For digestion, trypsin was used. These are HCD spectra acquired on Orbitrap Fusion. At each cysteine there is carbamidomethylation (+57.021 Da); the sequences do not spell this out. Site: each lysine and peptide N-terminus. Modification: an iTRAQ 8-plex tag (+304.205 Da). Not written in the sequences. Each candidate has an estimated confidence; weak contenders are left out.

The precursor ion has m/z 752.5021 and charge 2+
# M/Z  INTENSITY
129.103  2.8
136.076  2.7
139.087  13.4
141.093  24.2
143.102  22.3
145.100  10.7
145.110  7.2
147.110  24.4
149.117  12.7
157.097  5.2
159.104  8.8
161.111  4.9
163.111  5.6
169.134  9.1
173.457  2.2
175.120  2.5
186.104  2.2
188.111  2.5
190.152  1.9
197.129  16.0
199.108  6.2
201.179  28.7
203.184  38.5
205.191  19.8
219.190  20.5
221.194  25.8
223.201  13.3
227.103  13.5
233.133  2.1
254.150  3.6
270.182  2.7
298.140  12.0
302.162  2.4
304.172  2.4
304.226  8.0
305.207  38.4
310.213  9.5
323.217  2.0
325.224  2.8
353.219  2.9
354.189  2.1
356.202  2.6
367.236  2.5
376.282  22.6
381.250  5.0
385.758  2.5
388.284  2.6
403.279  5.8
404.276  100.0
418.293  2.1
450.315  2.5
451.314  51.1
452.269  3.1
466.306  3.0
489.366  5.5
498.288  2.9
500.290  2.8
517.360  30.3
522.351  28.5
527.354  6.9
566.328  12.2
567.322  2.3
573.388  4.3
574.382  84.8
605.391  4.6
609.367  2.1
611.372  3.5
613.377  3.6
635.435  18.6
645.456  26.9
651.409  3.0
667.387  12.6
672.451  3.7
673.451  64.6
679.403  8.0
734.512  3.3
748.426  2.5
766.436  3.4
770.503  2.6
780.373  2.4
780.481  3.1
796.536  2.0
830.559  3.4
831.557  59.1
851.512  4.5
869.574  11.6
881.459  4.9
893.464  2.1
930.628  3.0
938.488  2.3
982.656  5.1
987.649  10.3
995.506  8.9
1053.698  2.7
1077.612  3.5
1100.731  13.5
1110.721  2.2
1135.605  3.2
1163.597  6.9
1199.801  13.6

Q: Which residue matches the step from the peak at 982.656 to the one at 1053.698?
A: The gap amounts to 71.042; the matching residue is alanine (A) at residue mass 71.037.

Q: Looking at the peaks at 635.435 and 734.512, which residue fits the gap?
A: With a residue mass of 99.068, valine (V) matches the gap of 99.077.

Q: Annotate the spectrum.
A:
ion	m/z
internal GV-CO	129.103
internal GV	157.097
internal VP-CO	169.134
internal VP	197.129
internal GVP	254.150
internal LGV	270.182
internal PVI	310.213
internal GVPV	353.219
a1	376.282
internal PVIA	381.250
b1	404.276
y1	451.314
a2	489.366
b2	517.360
y2	522.351
b3	574.382
y3	635.435
a4	645.456
b4	673.451
y4	734.512
b5	770.503
y5	831.557
b6	869.574
y6	930.628
b7	982.656
y7	987.649
b8	1053.698
y8	1100.731

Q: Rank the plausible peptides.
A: VLGVPVIAK
Posterior probability: 99%

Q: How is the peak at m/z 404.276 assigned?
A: m/z 404.276 corresponds to b1, i.e. the first residue (V), charge 1+.

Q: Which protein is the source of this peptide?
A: Titin (A0A480SN35), residues 19073 to 19081 (shared; other genes: 19).

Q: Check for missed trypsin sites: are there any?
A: No missed cleavages.

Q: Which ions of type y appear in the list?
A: y1, y2, y3, y4, y5, y6, y7 and y8.